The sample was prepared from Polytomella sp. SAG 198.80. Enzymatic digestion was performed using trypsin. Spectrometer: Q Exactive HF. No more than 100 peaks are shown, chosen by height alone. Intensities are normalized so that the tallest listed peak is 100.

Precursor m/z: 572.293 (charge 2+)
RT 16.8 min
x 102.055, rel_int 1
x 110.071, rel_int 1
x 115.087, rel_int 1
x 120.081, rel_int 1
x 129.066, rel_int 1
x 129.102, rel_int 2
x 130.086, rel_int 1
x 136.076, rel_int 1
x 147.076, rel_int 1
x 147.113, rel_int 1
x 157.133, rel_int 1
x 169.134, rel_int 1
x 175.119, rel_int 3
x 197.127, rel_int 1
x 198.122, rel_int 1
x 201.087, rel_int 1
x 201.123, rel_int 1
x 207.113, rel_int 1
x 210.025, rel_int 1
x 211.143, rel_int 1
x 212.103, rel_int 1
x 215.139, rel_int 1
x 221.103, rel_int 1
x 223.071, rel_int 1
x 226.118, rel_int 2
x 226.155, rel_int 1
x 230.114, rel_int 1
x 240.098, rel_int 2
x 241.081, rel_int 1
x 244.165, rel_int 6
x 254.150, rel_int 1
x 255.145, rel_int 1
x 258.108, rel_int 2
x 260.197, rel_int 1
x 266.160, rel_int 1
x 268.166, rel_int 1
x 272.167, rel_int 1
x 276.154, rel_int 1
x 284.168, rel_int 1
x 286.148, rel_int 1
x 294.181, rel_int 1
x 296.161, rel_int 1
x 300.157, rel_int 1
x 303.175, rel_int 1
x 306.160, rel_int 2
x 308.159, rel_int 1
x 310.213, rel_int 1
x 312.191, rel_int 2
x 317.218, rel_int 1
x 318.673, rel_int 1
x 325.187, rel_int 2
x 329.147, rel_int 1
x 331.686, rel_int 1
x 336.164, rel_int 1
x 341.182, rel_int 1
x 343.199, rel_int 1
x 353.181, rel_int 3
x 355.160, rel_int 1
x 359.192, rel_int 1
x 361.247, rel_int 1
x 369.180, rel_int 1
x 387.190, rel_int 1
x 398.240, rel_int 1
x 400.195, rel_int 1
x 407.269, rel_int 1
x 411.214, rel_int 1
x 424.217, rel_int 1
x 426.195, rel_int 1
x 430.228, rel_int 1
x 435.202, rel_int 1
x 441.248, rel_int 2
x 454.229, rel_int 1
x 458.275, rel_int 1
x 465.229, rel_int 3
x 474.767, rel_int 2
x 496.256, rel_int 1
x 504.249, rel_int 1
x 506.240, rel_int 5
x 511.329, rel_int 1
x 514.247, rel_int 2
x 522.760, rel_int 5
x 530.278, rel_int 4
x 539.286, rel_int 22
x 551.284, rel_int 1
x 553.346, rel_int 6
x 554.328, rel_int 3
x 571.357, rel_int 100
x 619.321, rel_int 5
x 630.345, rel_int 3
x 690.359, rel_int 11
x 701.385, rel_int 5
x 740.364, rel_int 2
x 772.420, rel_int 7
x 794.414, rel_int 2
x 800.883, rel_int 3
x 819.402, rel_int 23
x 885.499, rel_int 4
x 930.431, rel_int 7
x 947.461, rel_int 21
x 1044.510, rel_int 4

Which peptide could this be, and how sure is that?
VPQEAIAEMR, 0.99

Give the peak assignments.
102.055 = immonium E, 169.134 = a2, 175.119 = y1, 197.127 = b2, 198.122 = int(PQ-CO), 201.087 = int(EA), 226.118 = int(PQ), 230.114 = int(QE-CO), 240.098 = int(QE-H2O), 258.108 = int(QE), 306.160 = y2, 308.159 = b3-NH3, 325.187 = b3, 329.147 = int(QEA), 355.160 = int(PQE), 426.195 = int(PQEA), 435.202 = y3, 454.229 = b4, 465.229 = y8-H2O(2+), 506.240 = y4, 514.247 = y9-NH3(2+), 522.760 = y9(2+), 619.321 = y5, 690.359 = y6, 819.402 = y7, 930.431 = y8-NH3, 947.461 = y8, 1044.510 = y9

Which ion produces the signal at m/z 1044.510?
The ion y9 accounts for m/z 1044.510: the last 9 residues (PQEAIAEMR), charge 1+.